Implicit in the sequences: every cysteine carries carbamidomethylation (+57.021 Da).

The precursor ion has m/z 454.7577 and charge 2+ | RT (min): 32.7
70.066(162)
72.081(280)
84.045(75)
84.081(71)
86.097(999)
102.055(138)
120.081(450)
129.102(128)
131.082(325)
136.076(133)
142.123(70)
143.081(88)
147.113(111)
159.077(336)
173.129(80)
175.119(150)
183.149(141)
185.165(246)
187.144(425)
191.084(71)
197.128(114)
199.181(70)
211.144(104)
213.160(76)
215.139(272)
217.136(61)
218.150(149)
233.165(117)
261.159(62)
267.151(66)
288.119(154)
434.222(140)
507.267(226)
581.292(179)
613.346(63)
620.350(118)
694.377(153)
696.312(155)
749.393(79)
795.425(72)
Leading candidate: LTIFTDAK
Posterior probability: 99%
Mods: none | Precursor mass error: -0.7 ppm | Intensity explained: 52% | Protein's organism: Psylliodes chrysocephalus | Stretches of unproven order: T5-D6
Assignments: 147.113 y1, 218.150 y2, 434.222 y4, 581.292 y5, 694.377 y6, 795.425 y7, 215.139 b2, 129.102 y1-H2O, 197.128 b2-H2O, 187.144 a2, 233.165 int(IF-CO), 261.159 int(IF), 288.119 int(TDA), 84.081 K-NH3 immonium, 86.097 L/I immonium, 120.081 F immonium

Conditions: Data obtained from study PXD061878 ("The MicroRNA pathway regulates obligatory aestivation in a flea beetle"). The analysed material came from Psylliodes chrysocephalus. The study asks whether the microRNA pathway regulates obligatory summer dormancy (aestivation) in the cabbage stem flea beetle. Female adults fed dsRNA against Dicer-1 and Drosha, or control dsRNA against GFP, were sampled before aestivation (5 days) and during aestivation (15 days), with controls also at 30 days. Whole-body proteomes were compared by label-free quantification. Sample details: material: whole body, adult females (pool of 4). Proteins were proteolysed with trypsin. Fragmentation: HCD; instrument: Q Exactive.